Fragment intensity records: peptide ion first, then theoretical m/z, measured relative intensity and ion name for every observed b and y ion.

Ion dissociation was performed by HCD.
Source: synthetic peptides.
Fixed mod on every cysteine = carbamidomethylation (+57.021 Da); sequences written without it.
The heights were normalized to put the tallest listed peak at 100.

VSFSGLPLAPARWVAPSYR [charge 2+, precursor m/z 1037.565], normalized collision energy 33
(175.119 100) "y1"
(187.108 7) "b2"
(338.182 15) "y2"
(478.230 27) "b5"
(522.267 55) "y4"
(591.314 27) "b6"
(593.304 40) "y5"
(601.825 20) "y10^2"
(692.373 11) "y6"
(742.412 62) "y13^2"
(827.465 24) "y15^2"
(870.981 16) "y16^2"
(878.452 27) "y7"
(988.031 24) "y18^2"
(1196.679 13) "b12"
(1202.643 13) "y10"
(1483.817 25) "y13"
(1552.863 53) "b15"
(1900.012 22) "b18"

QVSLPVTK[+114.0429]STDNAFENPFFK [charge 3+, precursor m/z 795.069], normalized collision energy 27
(147.113 3) "y1"
(228.134 14) "b2"
(294.181 5) "y2"
(315.166 5) "b3"
(428.250 3) "b4"
(441.250 1) "y3"
(464.732 2) "y7^2"
(538.302 14) "y4"
(624.372 1) "b6"
(652.345 8) "y5"
(781.388 11) "y6"
(829.894 4) "y13^2"
(880.418 14) "y14^2"
(928.456 22) "y7"
(929.952 4) "y15^2"
(978.479 100) "y16^2"
(999.493 10) "y8"
(1035.021 5) "y17^2"
(1078.537 22) "y18^2"
(1113.536 7) "y9"
(1128.071 2) "y19^2"
(1228.563 6) "y10"
(1329.611 5) "y11"
(1416.643 9) "y12"
(1658.781 2) "y13"

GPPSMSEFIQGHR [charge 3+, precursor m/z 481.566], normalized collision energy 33
(155.081 81) "b2"
(175.119 73) "y1"
(312.178 7) "y2"
(369.199 64) "y3"
(487.246 10) "y8^2"
(497.258 97) "y4"
(552.766 9) "y9^2"
(596.282 20) "y10^2"
(610.342 56) "y5"
(644.809 65) "y11^2"
(757.410 76) "y6"
(886.453 39) "y7"
(973.485 100) "y8"
(1104.526 40) "y9"
(1191.557 46) "y10"

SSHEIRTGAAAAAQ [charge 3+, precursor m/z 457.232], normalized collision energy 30
(147.076 48) "y1"
(218.114 11) "y2"
(312.130 4) "b3"
(434.717 3) "b8^2"
(441.173 4) "b4"
(470.236 17) "b9^2"
(505.754 59) "b10^2"
(541.273 100) "b11^2"
(554.257 2) "b5"
(576.791 50) "b12^2"
(612.310 6) "b13^2"
(939.464 2) "b9"
(1010.501 4) "b10"
(1081.538 6) "b11"
(1152.576 3) "b12"

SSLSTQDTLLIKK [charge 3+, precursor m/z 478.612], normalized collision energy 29
(147.113 21) "y1"
(175.071 44) "b2"
(275.208 28) "y2"
(388.292 14) "y3"
(415.771 3) "y7^2"
(479.800 14) "y8^2"
(501.376 27) "y4"
(530.324 40) "y9^2"
(573.840 100) "y10^2"
(614.460 12) "y5"
(630.382 66) "y11^2"
(673.898 11) "y12^2"
(715.508 12) "y6"
(830.535 39) "y7"
(958.593 15) "y8"
(1059.641 10) "y9"
(1146.673 5) "y10"

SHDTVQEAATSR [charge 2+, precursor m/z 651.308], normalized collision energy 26
(175.119 3) "y1"
(225.098 100) "b2"
(262.151 3) "y2"
(340.125 32) "b3"
(363.199 7) "y3"
(434.236 8) "y4"
(441.173 20) "b4"
(505.273 16) "y5"
(540.241 20) "b5"
(607.792 36) "y11^2"
(634.315 22) "y6"
(668.300 10) "b6"
(762.374 51) "y7"
(797.342 7) "b7"
(861.442 22) "y8"
(868.380 5) "b8"
(939.417 4) "b9"
(962.490 35) "y9"
(1040.464 1) "b10"
(1077.517 90) "y10"

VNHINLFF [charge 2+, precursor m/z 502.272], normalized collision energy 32
(166.086 100) "y1"
(289.656 6) "b5^2"
(313.155 27) "y2"
(351.178 38) "b3"
(464.262 22) "b4"
(578.305 70) "b5"
(691.389 98) "b6"
(838.457 12) "b7"

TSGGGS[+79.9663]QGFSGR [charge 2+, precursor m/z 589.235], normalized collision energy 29
(175.119 16) "y1"
(189.087 66) "b2"
(232.140 22) "y2"
(303.130 7) "b4"
(319.172 55) "y3"
(466.241 30) "y4"
(466.685 6) "y9^2"
(495.195 44) "y10^2"
(523.262 100) "y5"
(538.711 32) "y11^2"
(651.321 34) "y6"
(818.319 10) "y7"
(875.341 7) "y8"
(932.362 28) "y9"
(989.384 77) "y10"
(1076.416 8) "y11"

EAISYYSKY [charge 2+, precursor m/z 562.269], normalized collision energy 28
(182.081 14) "y1"
(201.087 38) "b2"
(310.176 21) "y2"
(314.171 6) "b3"
(362.171 3) "y5^2"
(397.208 27) "y3"
(401.203 2) "b4"
(405.687 3) "y6^2"
(462.229 5) "y7^2"
(560.271 54) "y4"
(723.335 38) "y5"
(810.367 100) "y6"
(923.451 27) "y7"
(994.488 4) "y8"

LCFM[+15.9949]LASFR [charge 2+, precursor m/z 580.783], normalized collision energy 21
(175.119 4) "y1"
(274.122 64) "b2"
(322.187 5) "y2"
(409.219 22) "y3"
(421.190 7) "b3"
(444.226 10) "y7^2"
(480.257 21) "y4"
(524.241 39) "y8^2"
(568.226 11) "b4"
(593.341 17) "y5"
(681.310 8) "b5"
(740.376 19) "y6"
(752.347 10) "b6"
(839.379 1) "b7"
(887.444 100) "y7"
(986.447 2) "b8"
(1047.475 6) "y8"

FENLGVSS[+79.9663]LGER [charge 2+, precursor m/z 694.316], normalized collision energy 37
(175.119 51) "y1"
(277.118 100) "b2"
(361.183 18) "y3"
(391.161 64) "b3"
(474.267 20) "y4"
(884.387 23) "y8"